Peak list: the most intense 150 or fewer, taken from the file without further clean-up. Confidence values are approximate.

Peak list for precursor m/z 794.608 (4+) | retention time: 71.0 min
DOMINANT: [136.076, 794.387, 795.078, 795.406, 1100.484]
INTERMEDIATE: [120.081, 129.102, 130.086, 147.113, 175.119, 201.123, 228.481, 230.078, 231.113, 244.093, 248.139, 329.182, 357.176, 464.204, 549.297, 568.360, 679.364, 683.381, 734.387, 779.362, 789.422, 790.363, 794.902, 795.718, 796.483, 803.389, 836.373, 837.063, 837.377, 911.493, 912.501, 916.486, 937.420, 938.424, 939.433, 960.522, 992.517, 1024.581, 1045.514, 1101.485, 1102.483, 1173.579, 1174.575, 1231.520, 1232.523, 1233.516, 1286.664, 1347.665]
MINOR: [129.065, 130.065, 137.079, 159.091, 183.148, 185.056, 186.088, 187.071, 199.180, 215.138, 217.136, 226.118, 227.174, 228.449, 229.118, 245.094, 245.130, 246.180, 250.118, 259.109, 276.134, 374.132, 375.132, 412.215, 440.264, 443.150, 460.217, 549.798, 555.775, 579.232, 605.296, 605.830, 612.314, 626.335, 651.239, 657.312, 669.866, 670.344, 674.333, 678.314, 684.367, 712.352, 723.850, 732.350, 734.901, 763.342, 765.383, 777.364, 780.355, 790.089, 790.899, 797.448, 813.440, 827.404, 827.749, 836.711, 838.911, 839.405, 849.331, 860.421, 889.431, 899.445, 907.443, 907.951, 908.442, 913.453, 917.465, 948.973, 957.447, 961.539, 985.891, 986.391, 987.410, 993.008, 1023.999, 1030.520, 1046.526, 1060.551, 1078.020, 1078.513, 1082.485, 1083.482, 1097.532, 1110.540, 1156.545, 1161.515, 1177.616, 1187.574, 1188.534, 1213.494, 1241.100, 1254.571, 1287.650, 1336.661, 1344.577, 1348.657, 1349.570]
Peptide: QFDNYGEEFTMHDTIGCYLDIDKGHVK [0.90]
Matched intensity: 20%
Bonds covered: 13 of 26
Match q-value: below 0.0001
Source protein: ATP-dependent RNA helicase DDX1 (DDX1, Q92499)
Stretches of unproven order: Q1-F2, D3-Y5, G6-M11, D13-I15, G16-Y18, G24-H25
Fragment matches: 120.081: immonium F, 129.102: y1-18, 130.086: y1-17, 136.076: immonium Y, 137.079: immonium Y+i, 147.113: y1, 246.180: y2, 248.139: a2, 259.109: b2-17, 276.134: b2, 374.132: b3-17, 440.264: y4, 568.360: y5, 605.296: y16^3, 651.239: b5-17, 674.333: y12^2, 683.381: y6, 790.089: precursor-18^4, 790.363: precursor-17^4, 796.483: y7, 838.911: y15^2, 839.405: y15^2+i, 849.331: b14-18^2, 907.443: y16^2, 907.951: y16^2+i, 911.493: y8, 912.501: y8+i, 985.891: b17-18^2, 986.391: b17-18^2+i, 1024.581: y9, 1213.494: b10-18, 1254.571: y22^2, 1347.665: y12, 1348.657: y12+i

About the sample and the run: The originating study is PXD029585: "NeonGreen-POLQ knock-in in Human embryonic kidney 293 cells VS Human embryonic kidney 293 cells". The sample is from Homo sapiens. Digestion enzyme: trypsin. Fragmentation was carried out by HCD, with Orbitrap Exploris 480 as the instrument.